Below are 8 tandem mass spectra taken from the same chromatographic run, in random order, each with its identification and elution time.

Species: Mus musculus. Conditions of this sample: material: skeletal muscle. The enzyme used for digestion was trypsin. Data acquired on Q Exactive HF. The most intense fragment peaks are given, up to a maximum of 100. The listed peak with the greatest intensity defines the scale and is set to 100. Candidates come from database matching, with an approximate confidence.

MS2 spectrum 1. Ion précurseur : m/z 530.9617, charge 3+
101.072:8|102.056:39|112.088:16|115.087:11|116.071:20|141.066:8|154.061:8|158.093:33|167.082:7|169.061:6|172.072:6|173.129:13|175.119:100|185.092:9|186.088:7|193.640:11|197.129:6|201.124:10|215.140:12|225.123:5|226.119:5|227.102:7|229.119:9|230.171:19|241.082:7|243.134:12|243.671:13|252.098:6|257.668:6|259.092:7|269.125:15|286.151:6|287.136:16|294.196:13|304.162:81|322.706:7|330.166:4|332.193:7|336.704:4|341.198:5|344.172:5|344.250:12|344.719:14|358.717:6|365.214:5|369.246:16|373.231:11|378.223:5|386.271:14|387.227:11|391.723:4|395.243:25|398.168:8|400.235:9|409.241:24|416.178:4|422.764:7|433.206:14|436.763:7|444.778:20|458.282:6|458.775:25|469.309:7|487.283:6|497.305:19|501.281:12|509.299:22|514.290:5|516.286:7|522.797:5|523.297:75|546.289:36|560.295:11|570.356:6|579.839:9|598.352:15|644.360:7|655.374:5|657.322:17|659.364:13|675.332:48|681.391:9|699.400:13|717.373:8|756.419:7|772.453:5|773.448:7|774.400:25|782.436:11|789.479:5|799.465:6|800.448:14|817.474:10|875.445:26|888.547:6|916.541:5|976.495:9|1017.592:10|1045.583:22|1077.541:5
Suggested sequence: (+229.16)-RQTTTVELEER - 0.99
Identified fragments:
- immonium Q, 101.072
- immonium E, 102.056
- immonium R-NH3, 112.088
- y1-NH3+, 158.093
- int(TV-CO), 173.129
- y1+, 175.119
- b1++, 193.640
- int(TV), 201.124
- int(EL-CO), 215.140
- int(EL-H2O), 225.123
- int(VE), 229.119
- whole tag, 230.171
- int(EE-H2O), 241.082
- int(EL), 243.134
- b2++, 257.668
- int(EE), 259.092
- y2-H2O+, 286.151
- y2-NH3+, 287.136
- y2+, 304.162
- int(TVE), 330.166
- b4++, 358.717
- b1+, 386.271
- b5-H2O++, 400.235
- b5++, 409.241
- y3-NH3+, 416.178
- y3+, 433.206
- b6++, 458.775
- b2-NH3+, 497.305
- b7-H2O++, 514.290
- b7++, 523.297
- y4+, 546.289
- b8++, 579.839
- b3-NH3+, 598.352
- b9++, 644.360
- y5-H2O+, 657.322
- y5+, 675.332
- b4-NH3+, 699.400
- y6+, 774.400
- a5+, 789.479
- b5-H2O+, 799.465
- b5-NH3+, 800.448
- b5+, 817.474
- y7+, 875.445
- a6+, 888.547
- b6+, 916.541
- y8+, 976.495
- a7+, 1017.592
- b7+, 1045.583
- y9+, 1077.541
RT (min): 24.1

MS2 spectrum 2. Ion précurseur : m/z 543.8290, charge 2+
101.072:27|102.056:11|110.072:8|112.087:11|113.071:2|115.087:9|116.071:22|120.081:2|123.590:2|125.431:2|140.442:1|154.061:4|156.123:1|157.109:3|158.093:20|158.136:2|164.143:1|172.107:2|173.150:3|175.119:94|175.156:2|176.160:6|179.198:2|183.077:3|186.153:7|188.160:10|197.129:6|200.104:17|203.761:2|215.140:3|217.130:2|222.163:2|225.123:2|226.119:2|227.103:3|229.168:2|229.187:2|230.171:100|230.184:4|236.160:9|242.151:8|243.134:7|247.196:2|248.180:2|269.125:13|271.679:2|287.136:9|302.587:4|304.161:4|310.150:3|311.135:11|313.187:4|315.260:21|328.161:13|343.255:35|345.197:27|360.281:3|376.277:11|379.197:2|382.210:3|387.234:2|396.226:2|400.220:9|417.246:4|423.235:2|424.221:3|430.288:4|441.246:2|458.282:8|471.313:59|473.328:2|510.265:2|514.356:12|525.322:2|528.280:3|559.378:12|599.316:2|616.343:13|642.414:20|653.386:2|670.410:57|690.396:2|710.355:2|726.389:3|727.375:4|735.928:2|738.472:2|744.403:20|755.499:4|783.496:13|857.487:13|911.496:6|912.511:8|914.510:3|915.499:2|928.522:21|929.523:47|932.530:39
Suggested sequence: (+229.16)-LQAQLER - 0.98
Identified fragments:
- immonium Q, 101.072
- immonium E, 102.056
- immonium R-NH3, 112.087
- y1-H2O+, 157.109
- y1-NH3+, 158.093
- y1+, 175.119
- whole tag, 230.171
- y2-NH3+, 287.136
- y2+, 304.161
- int(AQL), 313.187
- a1+, 315.260
- int(QAQ), 328.161
- b1+, 343.255
- y3-NH3+, 400.220
- y3+, 417.246
- int(QAQL), 441.246
- b2+, 471.313
- a3+, 514.356
- b3-NH3+, 525.322
- y4-NH3+, 528.280
- y5-NH3+, 599.316
- y5+, 616.343
- a4+, 642.414
- b4-NH3+, 653.386
- b4+, 670.410
- y6-H2O+, 726.389
- y6-NH3+, 727.375
- y6+, 744.403
- a5+, 755.499
- b5+, 783.496
RT (min): 34.1

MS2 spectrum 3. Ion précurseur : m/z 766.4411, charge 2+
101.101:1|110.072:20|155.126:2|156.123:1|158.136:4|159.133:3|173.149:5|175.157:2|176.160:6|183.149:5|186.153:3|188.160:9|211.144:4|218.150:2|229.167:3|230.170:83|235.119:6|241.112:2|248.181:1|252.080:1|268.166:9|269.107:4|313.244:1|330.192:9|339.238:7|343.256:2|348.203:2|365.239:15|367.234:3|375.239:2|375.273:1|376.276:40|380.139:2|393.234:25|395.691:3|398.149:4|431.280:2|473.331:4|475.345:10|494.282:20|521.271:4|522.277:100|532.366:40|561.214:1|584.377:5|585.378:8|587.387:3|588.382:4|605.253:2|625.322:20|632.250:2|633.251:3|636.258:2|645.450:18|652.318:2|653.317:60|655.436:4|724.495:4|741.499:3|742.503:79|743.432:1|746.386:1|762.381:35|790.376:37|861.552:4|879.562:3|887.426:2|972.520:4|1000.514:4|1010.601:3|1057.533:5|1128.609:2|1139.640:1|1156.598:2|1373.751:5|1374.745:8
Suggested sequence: (+229.16)-YEMHPLGVK(+229.16) - 0.99
Identified fragments:
- immonium H, 110.072
- int(PL-CO), 183.149
- int(PL), 211.144
- whole tag, 230.170
- int(HP), 235.119
- int(MH-CO), 241.112
- int(PLG), 268.166
- int(MH), 269.107
- int(HPL), 348.203
- a1+, 365.239
- int(PLGV), 367.234
- y1+, 376.276
- int(EMH-H2O), 380.139
- b1+, 393.234
- b4++, 395.691
- int(EMH), 398.149
- y2+, 475.345
- a2+, 494.282
- b2+, 522.277
- y3+, 532.366
- a3+, 625.322
- y4+, 645.450
- b3+, 653.317
- y5+, 742.503
- a4+, 762.381
- b4+, 790.376
- y6+, 879.562
- b5+, 887.426
- a6+, 972.520
- b6+, 1000.514
- y7+, 1010.601
- b7+, 1057.533
- a8+, 1128.609
- y8+, 1139.640
- b8+, 1156.598
RT (min): 45.8

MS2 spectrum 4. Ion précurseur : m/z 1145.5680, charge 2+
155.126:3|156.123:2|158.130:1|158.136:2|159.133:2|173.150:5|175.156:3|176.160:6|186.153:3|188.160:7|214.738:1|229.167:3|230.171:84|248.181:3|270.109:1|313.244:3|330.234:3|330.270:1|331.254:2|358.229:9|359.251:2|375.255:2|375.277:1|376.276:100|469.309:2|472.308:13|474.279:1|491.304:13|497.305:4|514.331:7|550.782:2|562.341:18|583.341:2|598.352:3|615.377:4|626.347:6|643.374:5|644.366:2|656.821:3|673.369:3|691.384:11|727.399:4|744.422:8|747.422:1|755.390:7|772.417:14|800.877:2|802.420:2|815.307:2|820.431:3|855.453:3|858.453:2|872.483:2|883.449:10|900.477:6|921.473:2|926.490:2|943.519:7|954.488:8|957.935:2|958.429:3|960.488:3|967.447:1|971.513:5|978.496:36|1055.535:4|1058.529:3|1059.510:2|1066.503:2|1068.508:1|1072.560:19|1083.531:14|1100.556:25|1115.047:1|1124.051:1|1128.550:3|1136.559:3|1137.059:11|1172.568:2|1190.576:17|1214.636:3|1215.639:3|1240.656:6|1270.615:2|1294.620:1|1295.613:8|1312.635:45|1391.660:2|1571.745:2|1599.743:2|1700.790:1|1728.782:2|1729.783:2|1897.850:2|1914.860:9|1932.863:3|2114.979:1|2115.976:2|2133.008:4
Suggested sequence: (+229.16)-QREEQAEPDGTEEADK(+229.16) - 0.99
Identified fragments:
- whole tag, 230.171
- int(PDG), 270.109
- a1+, 330.234
- b1+, 358.229
- y1-NH3+, 359.251
- y1+, 376.276
- y2-NH3+, 474.279
- y2+, 491.304
- b2-NH3+, 497.305
- b2+, 514.331
- y3+, 562.341
- a3+, 615.377
- b3-NH3+, 626.347
- b3+, 643.374
- b9++, 656.821
- y4-H2O+, 673.369
- y4+, 691.384
- a4+, 744.422
- b4-NH3+, 755.390
- b4+, 772.417
- y5-H2O+, 802.420
- y5+, 820.431
- a5+, 872.483
- b5-NH3+, 883.449
- b5+, 900.477
- y6+, 921.473
- a6+, 943.519
- b6-NH3+, 954.488
- b15++, 957.935
- b15++ M+1, 958.429
- y7-H2O+, 960.488
- b6+, 971.513
- y7+, 978.496
- a7+, 1072.560
- b7-NH3+, 1083.531
- b7+, 1100.556
- p-H2O++, 1136.559
- p-NH3++, 1137.059
- y9-H2O+, 1172.568
- y9+, 1190.576
- b9-H2O+, 1294.620
- b9-NH3+, 1295.613
- b9+, 1312.635
- a12+, 1571.745
- b12+, 1599.743
- a13+, 1700.790
- b13+, 1728.782
- b13+ M+1, 1729.783
- b15+, 1914.860
RT (min): 21.4

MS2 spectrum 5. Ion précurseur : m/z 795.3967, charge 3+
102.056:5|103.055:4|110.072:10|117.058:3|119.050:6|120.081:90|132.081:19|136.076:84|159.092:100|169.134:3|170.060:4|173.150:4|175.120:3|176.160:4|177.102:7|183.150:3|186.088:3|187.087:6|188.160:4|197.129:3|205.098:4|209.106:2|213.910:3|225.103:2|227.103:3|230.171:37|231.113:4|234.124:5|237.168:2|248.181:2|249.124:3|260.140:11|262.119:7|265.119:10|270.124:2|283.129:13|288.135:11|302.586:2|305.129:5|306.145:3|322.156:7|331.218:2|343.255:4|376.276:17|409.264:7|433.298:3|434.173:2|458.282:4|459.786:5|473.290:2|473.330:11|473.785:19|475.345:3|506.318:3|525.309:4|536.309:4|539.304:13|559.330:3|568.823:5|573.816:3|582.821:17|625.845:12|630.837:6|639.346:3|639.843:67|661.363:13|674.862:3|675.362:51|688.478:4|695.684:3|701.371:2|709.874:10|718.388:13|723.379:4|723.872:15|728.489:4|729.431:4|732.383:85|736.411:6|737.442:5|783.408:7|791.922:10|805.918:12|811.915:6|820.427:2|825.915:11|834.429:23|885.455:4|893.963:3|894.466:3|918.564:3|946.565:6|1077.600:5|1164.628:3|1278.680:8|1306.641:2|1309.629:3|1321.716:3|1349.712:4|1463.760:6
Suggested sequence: (+229.16)-TK(+229.16)EEMSNANFGFTWYT - 0.99
Identified fragments:
- y1-H2O+, 102.056
- immonium F, 120.081
- immonium Y, 136.076
- immonium W, 159.092
- int(FG-CO), 177.102
- int(NA), 186.088
- int(FG), 205.098
- whole tag, 230.171
- int(FT-H2O), 231.113
- int(NF-CO), 234.124
- int(FT), 249.124
- int(TW-CO), 260.140
- int(NF), 262.119
- y2-H2O+, 265.119
- int(TW-H2O), 270.124
- y2+, 283.129
- int(TW), 288.135
- int(GFT), 306.145
- b1+, 331.218
- b3++, 409.264
- b4++, 473.785
- b5++, 539.304
- b6-H2O++, 573.816
- b6++, 582.821
- b7-H2O++, 630.837
- b7++, 639.843
- b8++, 675.362
- b2+, 688.478
- b9-H2O++, 723.379
- b9-NH3++, 723.872
- b9++, 732.383
- b10++, 805.918
- b11-NH3++, 825.915
- b11++, 834.429
- a4+, 918.564
- b4+, 946.565
- b5+, 1077.600
- b6+, 1164.628
- b7+, 1278.680
- a8+, 1321.716
- b8+, 1349.712
- b9+, 1463.760
RT (min): 77.5

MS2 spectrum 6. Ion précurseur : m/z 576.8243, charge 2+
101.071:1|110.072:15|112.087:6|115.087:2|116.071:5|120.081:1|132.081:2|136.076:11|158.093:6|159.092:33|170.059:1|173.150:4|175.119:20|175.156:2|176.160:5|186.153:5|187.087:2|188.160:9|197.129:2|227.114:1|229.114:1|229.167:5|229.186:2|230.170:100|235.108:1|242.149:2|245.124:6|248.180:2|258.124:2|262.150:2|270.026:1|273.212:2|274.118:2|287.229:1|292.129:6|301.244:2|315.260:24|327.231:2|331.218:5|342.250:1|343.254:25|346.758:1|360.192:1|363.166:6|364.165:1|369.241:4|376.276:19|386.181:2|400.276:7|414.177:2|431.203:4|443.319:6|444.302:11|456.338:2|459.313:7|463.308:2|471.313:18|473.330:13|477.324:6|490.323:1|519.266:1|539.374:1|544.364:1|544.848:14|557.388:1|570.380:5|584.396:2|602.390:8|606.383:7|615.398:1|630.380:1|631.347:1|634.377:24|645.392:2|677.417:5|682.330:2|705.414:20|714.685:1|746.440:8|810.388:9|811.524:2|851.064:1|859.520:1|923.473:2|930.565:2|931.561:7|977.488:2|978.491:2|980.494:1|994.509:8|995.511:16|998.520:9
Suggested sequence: (+229.16)-LGAYAWSR - 0.99
Identified fragments:
- immonium R-NH3, 112.087
- immonium Y, 136.076
- y1-NH3+, 158.093
- immonium W, 159.092
- y1+, 175.119
- whole tag, 230.170
- y2-NH3+, 245.124
- y2+, 262.150
- int(GAY), 292.129
- a1+, 315.260
- b1+, 343.254
- int(GAYA), 363.166
- b2+, 400.276
- y3-NH3+, 431.203
- a3+, 443.319
- b3+, 471.313
- y4+, 519.266
- a4+, 606.383
- b4+, 634.377
- a5+, 677.417
- y5+, 682.330
- b5+, 705.414
- y7+, 810.388
RT (min): 47.5

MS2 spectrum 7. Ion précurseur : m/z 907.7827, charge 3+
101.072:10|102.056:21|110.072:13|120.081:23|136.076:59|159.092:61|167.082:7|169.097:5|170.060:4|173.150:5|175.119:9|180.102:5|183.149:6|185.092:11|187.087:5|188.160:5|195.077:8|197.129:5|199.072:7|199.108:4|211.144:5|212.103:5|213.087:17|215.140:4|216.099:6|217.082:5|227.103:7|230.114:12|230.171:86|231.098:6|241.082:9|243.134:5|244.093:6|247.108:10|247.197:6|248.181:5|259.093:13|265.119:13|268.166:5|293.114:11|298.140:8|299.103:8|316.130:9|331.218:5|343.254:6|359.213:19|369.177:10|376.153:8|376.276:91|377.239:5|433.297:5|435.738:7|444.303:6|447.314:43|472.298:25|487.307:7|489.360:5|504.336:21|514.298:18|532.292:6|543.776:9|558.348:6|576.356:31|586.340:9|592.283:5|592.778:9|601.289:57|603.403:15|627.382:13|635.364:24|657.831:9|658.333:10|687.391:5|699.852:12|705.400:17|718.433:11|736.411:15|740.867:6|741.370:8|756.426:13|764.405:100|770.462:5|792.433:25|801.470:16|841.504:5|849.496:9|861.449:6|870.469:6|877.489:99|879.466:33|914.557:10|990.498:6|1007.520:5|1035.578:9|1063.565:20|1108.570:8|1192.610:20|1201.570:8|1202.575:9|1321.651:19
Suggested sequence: (+229.16)-ELYELWEEYETQSSEEAK(+229.16) - 0.99
Identified fragments:
- immonium Q, 101.072
- immonium E, 102.056
- immonium Y, 136.076
- immonium W, 159.092
- int(SE-H2O), 199.072
- int(TQ-H2O), 212.103
- int(ET-H2O), 213.087
- int(EL-CO), 215.140
- int(QS), 216.099
- int(SE), 217.082
- int(TQ), 230.114
- whole tag, 230.171
- int(ET), 231.098
- int(EE-H2O), 241.082
- int(EL), 243.134
- int(EE), 259.093
- int(YE-CO), 265.119
- int(YE), 293.114
- int(WE), 316.130
- a1+, 331.218
- b1+, 359.213
- y1+, 376.276
- a2+, 444.303
- y2+, 447.314
- b2+, 472.298
- y3-H2O+, 558.348
- y3+, 576.356
- b3+, 635.364
- y4-H2O+, 687.391
- y4+, 705.400
- a4+, 736.411
- b4+, 764.405
- y5+, 792.433
- a5+, 849.496
- y6-H2O+, 861.449
- b5+, 877.489
- y6+, 879.466
- y7-NH3+, 990.498
- y7+, 1007.520
- a6+, 1035.578
- b6+, 1063.565
- y8+, 1108.570
- b7+, 1192.610
- b8+, 1321.651
Further peaks fit a co-eluting peptide: (+229.16)-FHIENTDDLTTLIIM(+15.99)DVQK(+229.16)/3 at m/z 907.49, with y2+ 504.336, b2+ 514.298, y3+ 603.403, b3+ 627.382, y4+ 718.433, b4+ 756.426, b5+ 870.469, b8+ 1201.570
RT (min): 88.1

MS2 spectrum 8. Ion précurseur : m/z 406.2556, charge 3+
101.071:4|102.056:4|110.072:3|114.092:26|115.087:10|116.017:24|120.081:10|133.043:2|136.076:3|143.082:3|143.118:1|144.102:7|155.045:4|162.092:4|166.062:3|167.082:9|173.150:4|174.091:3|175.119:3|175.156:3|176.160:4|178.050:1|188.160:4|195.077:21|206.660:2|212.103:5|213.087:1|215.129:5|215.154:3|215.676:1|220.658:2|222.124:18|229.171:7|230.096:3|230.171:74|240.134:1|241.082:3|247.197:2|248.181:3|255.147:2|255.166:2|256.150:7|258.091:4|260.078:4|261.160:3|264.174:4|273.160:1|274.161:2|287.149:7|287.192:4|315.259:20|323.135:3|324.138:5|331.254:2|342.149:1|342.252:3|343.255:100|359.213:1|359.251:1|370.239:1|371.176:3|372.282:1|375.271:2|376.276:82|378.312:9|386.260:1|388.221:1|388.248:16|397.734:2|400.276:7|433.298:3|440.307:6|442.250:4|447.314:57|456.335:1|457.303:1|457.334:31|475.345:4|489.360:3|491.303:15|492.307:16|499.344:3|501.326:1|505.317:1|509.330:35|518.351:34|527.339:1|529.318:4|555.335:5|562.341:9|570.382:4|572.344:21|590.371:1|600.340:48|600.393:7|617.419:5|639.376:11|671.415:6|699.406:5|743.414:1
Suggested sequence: (+229.16)-LPC(+57.02)VAAK(+229.16) - 0.99
Identified fragments:
- int(AA-CO), 115.087
- immonium C(cam), 133.043
- int(AA), 143.082
- int(PC(+57.02)-CO), 230.096
- whole tag, 230.171
- int(PC(+57.02)), 258.091
- a1+, 315.259
- b1+, 343.255
- y1-NH3+, 359.251
- y1+, 376.276
- b2+, 440.307
- y2+, 447.314
- y3-NH3+, 501.326
- y3+, 518.351
- a3+, 572.344
- b3+, 600.340
- y4-NH3+, 600.393
- y4+, 617.419
- a4+, 671.415
- b4+, 699.406
RT (min): 49.7